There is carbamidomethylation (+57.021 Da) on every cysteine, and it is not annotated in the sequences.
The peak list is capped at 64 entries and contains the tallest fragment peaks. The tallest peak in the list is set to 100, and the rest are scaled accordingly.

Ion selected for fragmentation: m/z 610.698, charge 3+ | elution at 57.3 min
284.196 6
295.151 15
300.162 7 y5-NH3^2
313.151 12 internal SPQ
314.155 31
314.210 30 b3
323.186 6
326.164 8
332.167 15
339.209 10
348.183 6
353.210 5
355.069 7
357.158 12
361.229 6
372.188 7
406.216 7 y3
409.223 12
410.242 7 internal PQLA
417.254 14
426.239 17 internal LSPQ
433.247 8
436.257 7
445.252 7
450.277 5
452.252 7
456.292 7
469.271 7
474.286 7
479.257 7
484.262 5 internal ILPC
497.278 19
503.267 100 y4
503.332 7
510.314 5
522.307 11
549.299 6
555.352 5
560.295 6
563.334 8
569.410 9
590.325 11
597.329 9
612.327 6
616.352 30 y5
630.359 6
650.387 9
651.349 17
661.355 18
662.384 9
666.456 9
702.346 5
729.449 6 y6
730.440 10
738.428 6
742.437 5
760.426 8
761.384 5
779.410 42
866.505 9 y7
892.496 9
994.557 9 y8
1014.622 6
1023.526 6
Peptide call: ILSPQLAIQHILPCVK
P(correct): 0.90
Chemical formula: C84H144N22O21S
Calculated monoisotopic mass: 1829.0597 Da
Cleavages seen: 7 of 15
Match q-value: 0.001

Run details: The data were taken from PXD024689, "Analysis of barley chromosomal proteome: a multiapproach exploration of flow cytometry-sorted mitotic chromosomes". Derived from Hordeum vulgare. Formaldehyde-fixed flow-sorted chromosomes were decrosslinked by heat, DNA digested by nuclease, proteins digested with trypsin in-gel or in-solution, peptides fractionated by SCX or reversed-phase microgradient, then nanoLC-MS/MS on a maXis UHR-Q-TOF, top-5 data-dependent CID. The sample: strain: Morex. The protein sample was treated with trypsin for digestion. Instrument for these spectra: maXis.